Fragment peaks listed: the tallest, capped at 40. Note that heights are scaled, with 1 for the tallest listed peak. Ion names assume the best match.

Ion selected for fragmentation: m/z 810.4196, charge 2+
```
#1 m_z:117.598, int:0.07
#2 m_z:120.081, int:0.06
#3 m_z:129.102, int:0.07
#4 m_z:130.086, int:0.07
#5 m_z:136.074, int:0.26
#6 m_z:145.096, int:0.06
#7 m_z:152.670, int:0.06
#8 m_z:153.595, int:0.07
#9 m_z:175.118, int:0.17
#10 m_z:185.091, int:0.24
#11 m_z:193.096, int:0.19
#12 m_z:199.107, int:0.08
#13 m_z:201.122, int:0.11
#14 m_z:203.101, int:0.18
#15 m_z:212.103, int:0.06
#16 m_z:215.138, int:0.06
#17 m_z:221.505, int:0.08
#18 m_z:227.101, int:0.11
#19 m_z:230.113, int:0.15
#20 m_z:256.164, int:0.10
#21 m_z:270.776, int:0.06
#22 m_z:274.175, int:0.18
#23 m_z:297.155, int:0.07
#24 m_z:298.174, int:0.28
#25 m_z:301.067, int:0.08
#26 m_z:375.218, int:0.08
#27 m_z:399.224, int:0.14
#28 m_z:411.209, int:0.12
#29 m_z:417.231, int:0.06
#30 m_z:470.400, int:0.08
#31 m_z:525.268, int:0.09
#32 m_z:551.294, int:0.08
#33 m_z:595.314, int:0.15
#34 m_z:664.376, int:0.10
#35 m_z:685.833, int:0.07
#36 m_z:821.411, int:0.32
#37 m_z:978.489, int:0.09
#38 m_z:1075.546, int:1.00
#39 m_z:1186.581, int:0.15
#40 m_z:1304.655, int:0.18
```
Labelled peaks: 175.118 (y1) | 551.294 (y4) | 664.376 (y5) | 978.489 (y8) | 1075.546 (y9) | 1304.655 (y11) | 203.101 (b2) | 417.231 (b4) | 1186.581 (y10-NH3) | 185.091 (b2-H2O) | 298.174 (b3-H2O) | 399.224 (b4-H2O) | 212.103 (int TQ-H2O) | 215.138 (int TI) | 230.113 (int TQ) | 297.155 (int QPA) | 120.081 (imm(F))
Putative peptide: TTITQPAQDLTFQR
Assignment confidence: confident
Alternative assignments: none
Explained intensity: 55% | Cleavages seen: 8 of 13 | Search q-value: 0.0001

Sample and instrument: Material from Nitrospira moscoviensis was analysed. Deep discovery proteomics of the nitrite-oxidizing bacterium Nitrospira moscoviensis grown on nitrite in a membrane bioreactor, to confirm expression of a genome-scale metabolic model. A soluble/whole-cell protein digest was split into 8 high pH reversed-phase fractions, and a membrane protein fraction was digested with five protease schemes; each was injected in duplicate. Proteins were subjected to digestion with trypsin. Data acquired on Q Exactive.